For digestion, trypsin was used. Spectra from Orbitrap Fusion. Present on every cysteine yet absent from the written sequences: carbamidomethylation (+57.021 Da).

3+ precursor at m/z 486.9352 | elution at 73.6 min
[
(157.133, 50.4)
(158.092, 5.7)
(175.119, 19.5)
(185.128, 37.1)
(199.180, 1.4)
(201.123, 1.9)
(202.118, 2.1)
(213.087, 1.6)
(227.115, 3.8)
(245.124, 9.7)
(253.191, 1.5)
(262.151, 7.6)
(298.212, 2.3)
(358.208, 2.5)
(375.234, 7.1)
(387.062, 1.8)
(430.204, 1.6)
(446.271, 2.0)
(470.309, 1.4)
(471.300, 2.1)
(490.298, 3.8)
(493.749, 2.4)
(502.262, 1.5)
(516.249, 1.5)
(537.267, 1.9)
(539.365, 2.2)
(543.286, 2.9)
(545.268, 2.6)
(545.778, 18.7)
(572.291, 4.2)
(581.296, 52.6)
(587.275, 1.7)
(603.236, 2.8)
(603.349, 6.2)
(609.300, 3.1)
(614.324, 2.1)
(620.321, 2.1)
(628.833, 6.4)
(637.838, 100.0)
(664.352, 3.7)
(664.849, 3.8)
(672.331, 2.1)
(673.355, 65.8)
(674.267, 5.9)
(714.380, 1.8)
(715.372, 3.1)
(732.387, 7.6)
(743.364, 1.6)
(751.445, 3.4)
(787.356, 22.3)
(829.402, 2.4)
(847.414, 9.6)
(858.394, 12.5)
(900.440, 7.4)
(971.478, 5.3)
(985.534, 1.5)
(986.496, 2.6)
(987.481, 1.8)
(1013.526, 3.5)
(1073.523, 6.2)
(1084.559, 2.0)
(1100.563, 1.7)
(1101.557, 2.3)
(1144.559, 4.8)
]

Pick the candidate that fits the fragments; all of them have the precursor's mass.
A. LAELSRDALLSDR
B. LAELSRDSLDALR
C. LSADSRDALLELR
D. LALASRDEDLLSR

Option D.

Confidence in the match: 99%
Marked peaks: 637.84 y11 2+; 673.36 y12 2+; 581.30 y10 2+; 157.13 a2; 185.13 b2; 175.12 y1; 545.78 y9 2+; 245.12 y2-NH3; 847.41 y7; 732.39 y6; 262.15 y2; 375.23 y3; 628.83 y11-H2O 2+; 1073.52 y9-NH3; 603.35 y5; 158.09 y1-NH3; 971.48 b9; 1144.56 y10-NH3; 572.29 y10-H2O 2+; 664.85 y12-NH3 2+; 664.35 y12-H2O 2+; 986.50 y8-NH3; 358.21 y3-NH3; 493.75 y8-NH3 2+; 829.40 y7-H2O; 298.21 b3; 1084.56 b10; 537.27 y9-NH3 2+; 201.12 internal LS; 714.38 y6-H2O; 430.20 internal ASRD; 502.26 y8 2+; 470.31 y4-H2O